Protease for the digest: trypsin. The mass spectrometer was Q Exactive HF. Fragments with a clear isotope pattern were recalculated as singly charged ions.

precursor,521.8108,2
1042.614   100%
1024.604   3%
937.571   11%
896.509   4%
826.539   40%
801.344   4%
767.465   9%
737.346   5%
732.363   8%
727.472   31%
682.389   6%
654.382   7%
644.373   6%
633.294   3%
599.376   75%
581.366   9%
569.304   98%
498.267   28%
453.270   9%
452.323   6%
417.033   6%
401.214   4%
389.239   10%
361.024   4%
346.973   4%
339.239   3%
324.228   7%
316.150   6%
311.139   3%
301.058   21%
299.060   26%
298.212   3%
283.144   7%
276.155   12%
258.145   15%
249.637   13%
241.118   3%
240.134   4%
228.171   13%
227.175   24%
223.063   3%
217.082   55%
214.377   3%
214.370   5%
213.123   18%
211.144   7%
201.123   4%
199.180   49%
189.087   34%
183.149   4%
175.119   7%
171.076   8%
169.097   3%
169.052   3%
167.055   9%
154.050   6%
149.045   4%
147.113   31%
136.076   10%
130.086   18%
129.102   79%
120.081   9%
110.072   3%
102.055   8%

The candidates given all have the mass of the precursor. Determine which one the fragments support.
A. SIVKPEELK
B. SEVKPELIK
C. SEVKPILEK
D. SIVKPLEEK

Answer: C, SEVKPILEK.

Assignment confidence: confident, 99%
Labelled peaks: 1042.614 -> parent; 129.102 -> y(1)-H2O; 599.376 -> y(5); 217.082 -> b(2); 826.539 -> y(7); 189.087 -> a(2); 727.472 -> y(6); 147.113 -> y(1); 130.086 -> y(1)-NH3; 258.145 -> y(2)-H2O; 276.155 -> y(2); 937.571 -> y(8)-H2O; 389.239 -> y(3); 767.465 -> b(7); 453.270 -> int PILE; 581.366 -> y(5)-H2O; 102.055 -> immonium E; 654.382 -> b(6); 324.228 -> int PIL; 452.323 -> int KPIL; 316.150 -> b(3); 896.509 -> b(8); 339.239 -> int KPI